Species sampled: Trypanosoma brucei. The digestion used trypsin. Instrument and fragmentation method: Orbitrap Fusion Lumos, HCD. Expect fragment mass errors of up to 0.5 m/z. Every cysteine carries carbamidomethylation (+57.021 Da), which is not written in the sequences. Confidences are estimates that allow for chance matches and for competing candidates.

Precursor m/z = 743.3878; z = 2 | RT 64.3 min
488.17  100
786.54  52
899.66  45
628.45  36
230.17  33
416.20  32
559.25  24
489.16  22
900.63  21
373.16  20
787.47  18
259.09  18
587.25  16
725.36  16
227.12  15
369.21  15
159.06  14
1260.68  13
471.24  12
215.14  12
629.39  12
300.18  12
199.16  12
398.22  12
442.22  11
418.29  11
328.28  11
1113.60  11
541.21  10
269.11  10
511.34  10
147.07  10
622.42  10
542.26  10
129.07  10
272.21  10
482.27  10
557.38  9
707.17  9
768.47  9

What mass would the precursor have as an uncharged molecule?
From (m/z − 1.00728) × 2 we get 1484.761 Da.

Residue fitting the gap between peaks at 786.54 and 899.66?
With a residue mass of 113.08, leucine or isoleucine (L/I) matches the gap of 113.12.

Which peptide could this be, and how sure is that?
(-17.03)-QM(+15.99)NDVLGTPLSALK
Match confidence: secure
Alternative assignments: none

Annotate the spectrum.
- b4, 488.17
- y8, 786.54
- y9, 899.66
- y6, 628.45
- a5, 559.25
- b4 isotope, 489.16
- y9 isotope, 900.63
- b3, 373.16
- y8 isotope, 787.47
- b2, 259.09
- b5, 587.25
- b4-NH3, 471.24
- y6 isotope, 629.39
- y4, 418.29
- y11, 1113.60
- y1, 147.07
- y1-H2O, 129.07
- y11^2, 557.38
- y8-H2O, 768.47

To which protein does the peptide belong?
Reiske iron-sulfur protein, mitochondrial (Tb09.211.4700, Q38D40), residues 203 to 216.